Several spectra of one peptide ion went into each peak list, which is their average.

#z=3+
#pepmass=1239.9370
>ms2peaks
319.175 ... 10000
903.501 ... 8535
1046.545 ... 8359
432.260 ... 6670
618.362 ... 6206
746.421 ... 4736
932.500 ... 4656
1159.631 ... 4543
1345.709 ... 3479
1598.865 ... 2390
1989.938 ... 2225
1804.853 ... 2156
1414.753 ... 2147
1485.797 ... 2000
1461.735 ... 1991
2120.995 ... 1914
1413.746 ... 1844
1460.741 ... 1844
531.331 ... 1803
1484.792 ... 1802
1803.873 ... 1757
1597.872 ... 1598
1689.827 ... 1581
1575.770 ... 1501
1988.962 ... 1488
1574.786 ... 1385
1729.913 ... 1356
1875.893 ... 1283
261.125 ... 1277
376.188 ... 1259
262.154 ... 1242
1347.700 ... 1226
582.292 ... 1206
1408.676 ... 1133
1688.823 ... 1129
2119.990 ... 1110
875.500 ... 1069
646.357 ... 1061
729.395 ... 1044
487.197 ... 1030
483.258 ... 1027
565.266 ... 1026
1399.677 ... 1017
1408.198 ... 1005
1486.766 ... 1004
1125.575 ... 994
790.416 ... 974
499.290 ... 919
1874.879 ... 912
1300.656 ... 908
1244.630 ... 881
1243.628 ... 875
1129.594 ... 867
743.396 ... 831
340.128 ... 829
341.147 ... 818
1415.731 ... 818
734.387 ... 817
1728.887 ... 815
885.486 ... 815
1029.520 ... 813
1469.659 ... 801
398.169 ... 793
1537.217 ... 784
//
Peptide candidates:
1. AKGEIFSGLPEN[+0.9840]GIAIMNADNNDWLNWQSVIGSR, possible, 45%
2. AKGEIFSGLPENGIAIMNADNN[+0.9840]DWLNWQSVIGSR, unlikely, 25%
3. AKGEIFSGLPENGIAIMNADN[+0.9840]NDWLNWQSVIGSR, unlikely, 20%
4. AKGEIFSGLPENGIAIMN[+0.9840]ADNNDWLNWQSVIGSR, unlikely, 10%
The peaks do not settle the modification site.
Source protein: UDP-N-acetylmuramoyl-tripeptide--D-alanyl-D-alanine ligase (murF, P11880) | Organism: Escherichia coli
Fragment assignments under the best match:
m/z 262.154: y2+
m/z 319.175: y3+
m/z 432.260: y4+
m/z 499.290: b5+
m/z 531.331: y5+
m/z 618.362: y6+
m/z 646.357: b6+
m/z 729.395: y7-NH3+
m/z 734.387: b15-H2O++
m/z 743.396: b15++
m/z 746.421: y7+
m/z 790.416: b8+
m/z 875.500: a9+
m/z 885.486: b9-H2O+
m/z 903.501: b9+
m/z 932.500: y8+
m/z 1029.520: y9-NH3+
m/z 1046.545: y9+
m/z 1129.594: b11+
m/z 1159.631: y10+
m/z 1244.630: b12+
m/z 1345.709: y11+
m/z 1399.677: y25-NH3++
m/z 1408.198: y25++
m/z 1414.753: b14+
m/z 1460.741: y12+
m/z 1461.735: y12+ 13C
m/z 1485.797: b15+
m/z 1574.786: y13+
m/z 1575.770: y13+ 13C
m/z 1598.865: b16+
m/z 1688.823: y14+
m/z 1689.827: y14+ 13C
m/z 1729.913: b17+
m/z 1803.873: y15+
m/z 1804.853: y15+ 13C
m/z 1874.879: y16+
m/z 1875.893: y16+ 13C
m/z 1988.962: y17+
m/z 1989.938: y17+ 13C
m/z 2119.990: y18+
m/z 2120.995: y18+ 13C

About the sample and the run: The biological material was derived from Escherichia coli. Tandem mass spectra were obtained by HCD.